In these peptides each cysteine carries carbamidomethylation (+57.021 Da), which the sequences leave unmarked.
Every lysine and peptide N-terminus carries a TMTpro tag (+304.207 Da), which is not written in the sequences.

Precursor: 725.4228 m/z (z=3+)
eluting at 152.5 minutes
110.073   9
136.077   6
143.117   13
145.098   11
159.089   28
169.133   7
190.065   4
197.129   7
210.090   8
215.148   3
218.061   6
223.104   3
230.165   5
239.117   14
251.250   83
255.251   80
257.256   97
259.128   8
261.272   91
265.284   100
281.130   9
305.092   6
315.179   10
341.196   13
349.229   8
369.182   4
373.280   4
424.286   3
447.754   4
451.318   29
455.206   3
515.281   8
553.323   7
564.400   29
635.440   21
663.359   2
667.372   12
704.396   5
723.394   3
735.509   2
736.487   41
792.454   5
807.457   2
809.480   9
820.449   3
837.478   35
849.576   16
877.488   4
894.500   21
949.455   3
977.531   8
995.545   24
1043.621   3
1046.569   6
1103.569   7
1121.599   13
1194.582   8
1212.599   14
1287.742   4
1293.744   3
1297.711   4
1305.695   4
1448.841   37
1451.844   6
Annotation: 451.318 y1 +K, 564.400 y2 +L, 635.440 y3 +A, 736.487 y4 +T, 849.576 y5 +L, 667.372 b3 +FTN, 837.478 b5 +GL, 894.500 b6 +G, 995.545 b7 +T, 1212.599 b9 +CG, 820.449 b5-NH3, 977.531 b7-H2O, 1194.582 b9-H2O, 424.286 a1, 809.480 a5
Best candidate: FTNGLGTCGLLTALK
ID confidence: almost certain, 99%
Error: +1.8 ppm
Share of listed intensity explained: 26%
Order taken from the database: F1-N3, G4-L5, C8-G9

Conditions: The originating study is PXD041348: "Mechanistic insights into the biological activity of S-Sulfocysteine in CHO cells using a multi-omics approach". Sample: Cricetulus griseus. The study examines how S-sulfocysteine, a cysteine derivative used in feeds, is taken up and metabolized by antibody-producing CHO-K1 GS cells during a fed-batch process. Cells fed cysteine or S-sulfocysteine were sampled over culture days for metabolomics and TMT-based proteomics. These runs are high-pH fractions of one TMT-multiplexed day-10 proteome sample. Recorded for this sample: run type: fraction series; strain: CHO-K1 GS; material: cells; extract: tryptic peptides, high pH reversed-phase fraction; fraction: fraction 4. The digestion used trypsin. Run on timsTOF Pro.